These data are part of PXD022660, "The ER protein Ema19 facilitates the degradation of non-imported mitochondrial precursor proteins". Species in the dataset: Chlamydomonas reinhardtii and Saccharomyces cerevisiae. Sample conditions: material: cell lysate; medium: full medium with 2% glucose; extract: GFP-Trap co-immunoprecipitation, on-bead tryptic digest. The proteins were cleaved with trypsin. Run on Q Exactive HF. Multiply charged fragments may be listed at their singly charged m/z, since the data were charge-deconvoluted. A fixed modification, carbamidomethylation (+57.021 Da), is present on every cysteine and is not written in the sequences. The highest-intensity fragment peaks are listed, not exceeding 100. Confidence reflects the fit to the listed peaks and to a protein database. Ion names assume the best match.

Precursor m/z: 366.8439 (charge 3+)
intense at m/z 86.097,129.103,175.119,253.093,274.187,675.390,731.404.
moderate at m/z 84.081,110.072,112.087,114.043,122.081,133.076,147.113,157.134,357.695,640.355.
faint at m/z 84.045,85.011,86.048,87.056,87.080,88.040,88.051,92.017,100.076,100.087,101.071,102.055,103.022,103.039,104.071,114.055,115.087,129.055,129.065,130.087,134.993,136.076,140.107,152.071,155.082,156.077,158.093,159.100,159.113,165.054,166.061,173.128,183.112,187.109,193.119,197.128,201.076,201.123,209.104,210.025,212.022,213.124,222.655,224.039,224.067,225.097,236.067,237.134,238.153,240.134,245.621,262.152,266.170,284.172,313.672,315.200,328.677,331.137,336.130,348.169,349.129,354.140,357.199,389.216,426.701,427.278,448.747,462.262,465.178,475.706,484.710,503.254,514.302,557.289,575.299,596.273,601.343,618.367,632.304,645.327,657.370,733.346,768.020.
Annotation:
- y1, 175.119
- y2, 274.187
- y3, 389.216
- y4, 503.254
- y5, 632.304
- y6, 733.346
- b5, 596.273
- y1-NH3, 158.093
- y7-H2O++, 426.701
- y8-NH3++, 484.710
- b3-H2O, 348.169
- a2, 201.123
- int DHT-H2O, 336.130
- int DHT, 354.140
- imm(E-H2O), 84.045
- imm(L/I), 86.097
- imm(N), 87.056
- imm(D), 88.040
- imm(E), 102.055
- imm(H), 110.072
- imm(R-NH3), 112.087
Assignment: LDHTENDVR
Probability correct: 0.99
Next best: none
Modifications: none; Molecular formula: C44H71N15O18; Theoretical neutral mass: 1097.5102 Da; Precursor error: -0.3 ppm; Backbone bonds with an ion: 6 of 8; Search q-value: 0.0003; Source protein: Protein disulfide-isomerase (PDI1, P17967); Observed mass: 1097.510 Da; Order taken from the database: L1-H3